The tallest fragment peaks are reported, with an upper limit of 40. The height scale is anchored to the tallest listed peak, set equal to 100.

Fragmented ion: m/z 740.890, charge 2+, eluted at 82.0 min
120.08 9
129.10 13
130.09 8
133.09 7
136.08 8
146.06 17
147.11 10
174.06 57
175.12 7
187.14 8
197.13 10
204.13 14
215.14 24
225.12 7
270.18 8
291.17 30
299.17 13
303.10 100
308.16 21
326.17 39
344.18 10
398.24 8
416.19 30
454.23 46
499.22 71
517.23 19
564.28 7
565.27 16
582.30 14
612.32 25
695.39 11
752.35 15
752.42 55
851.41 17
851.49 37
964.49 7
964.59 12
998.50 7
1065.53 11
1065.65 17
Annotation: 147.11: y1 +K, 204.13: y2 +G, 291.17: y3 +S, 454.23: y4 +Y, 174.06: b1 +(ac)-M, 303.10: b2 +E, 416.19: b3 +L, 517.23: b4 +T, 129.10: y1-18, 130.09: y1-17, 564.28: y5-18, 499.22: b4-18, 146.06: a1, 187.14: int. LT-28, 197.13: int. LT-18, 215.14: int. LT, 270.18: int. LVG, 299.17: int. GLQ, 326.17: int. ELT-18, 344.18: int. ELT, 398.24: int. VGLQ, 136.08: Imm-Y
Best candidate: (ac)-MELTLVGLQYSGK, probability 99%
Modified residues: acetylation on the N-terminus | Elemental formula: C66H109N15O21S | Theoretical neutral mass: 1479.7643 Da | Share of listed intensity explained: 65% | Neutral mass: 1479.765 Da | Stretches of unproven order: L5-Q9

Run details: The origin of the sample is Homo sapiens. Conditions of this sample: clinical group: histologically normal; time: adult; material: colon; extract: SDS-PAGE gel protein fractionation; method: gel fractionation, LTQ Orbitrap Elite; fraction: 22. MS/MS fragmentation: HCD.